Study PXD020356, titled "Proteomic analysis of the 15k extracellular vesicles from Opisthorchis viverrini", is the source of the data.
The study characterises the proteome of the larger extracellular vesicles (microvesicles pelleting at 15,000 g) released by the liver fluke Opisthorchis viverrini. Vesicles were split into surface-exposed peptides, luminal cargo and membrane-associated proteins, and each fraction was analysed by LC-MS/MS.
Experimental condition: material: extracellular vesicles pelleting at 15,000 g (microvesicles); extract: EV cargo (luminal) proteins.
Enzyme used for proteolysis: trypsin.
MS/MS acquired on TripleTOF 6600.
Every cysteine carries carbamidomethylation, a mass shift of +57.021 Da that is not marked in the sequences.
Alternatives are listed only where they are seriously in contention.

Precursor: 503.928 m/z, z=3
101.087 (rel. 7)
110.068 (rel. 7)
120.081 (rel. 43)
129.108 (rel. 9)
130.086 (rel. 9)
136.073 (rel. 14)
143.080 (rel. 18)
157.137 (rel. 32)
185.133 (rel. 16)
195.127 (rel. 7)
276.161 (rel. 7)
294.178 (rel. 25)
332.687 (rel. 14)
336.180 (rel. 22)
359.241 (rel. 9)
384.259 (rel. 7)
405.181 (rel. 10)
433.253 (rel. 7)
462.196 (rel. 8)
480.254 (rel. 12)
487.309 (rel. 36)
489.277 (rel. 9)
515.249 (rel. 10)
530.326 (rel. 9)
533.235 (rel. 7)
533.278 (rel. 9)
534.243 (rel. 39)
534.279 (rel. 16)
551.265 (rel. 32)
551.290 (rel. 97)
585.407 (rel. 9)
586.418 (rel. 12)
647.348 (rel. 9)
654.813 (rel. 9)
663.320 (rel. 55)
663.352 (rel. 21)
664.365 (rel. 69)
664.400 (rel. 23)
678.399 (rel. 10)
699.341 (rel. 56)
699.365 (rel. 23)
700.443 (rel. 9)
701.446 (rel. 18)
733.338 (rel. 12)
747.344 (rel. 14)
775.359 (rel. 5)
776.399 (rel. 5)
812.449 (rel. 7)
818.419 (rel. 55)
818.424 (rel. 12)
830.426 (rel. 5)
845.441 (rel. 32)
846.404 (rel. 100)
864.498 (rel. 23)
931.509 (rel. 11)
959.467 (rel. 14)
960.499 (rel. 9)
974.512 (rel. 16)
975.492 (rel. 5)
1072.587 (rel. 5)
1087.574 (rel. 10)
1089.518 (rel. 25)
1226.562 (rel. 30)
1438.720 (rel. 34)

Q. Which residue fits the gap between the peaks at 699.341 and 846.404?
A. The peaks are 147.063 apart, matching phenylalanine (F) with residue mass 147.068.

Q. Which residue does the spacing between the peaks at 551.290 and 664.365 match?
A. Difference 113.075, in line with leucine or isoleucine (L/I) (residue mass 113.084).

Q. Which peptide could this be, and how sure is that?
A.
- ALVHDYFLQEFK (prob. 0.99)

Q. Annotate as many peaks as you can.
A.
110.07: imm. H
120.08: imm. F
130.09: y1-NH3
136.07: imm. Y
294.18: y2
332.69: y5 2+
480.25: b8 2+
533.28: y4-H2O
534.24: y4-NH3
551.29: y4
647.35: y5-NH3
654.81: y10-NH3 2+
663.32: y10 2+
664.37: y5
699.34: b6
818.42: a7
846.40: b7
974.51: y7
1087.57: b9
1089.52: y8
1226.56: y9
1438.72: y11

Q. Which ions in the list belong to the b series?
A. b6, b7, b8 and b9.

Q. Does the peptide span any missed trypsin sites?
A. None.

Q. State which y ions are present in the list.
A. y2, y4, y5, y7, y8, y9, y10 and y11.

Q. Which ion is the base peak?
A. The ion at m/z 846.404 is b7, corresponding to the first 7 residues (ALVHDYF), charge 1+.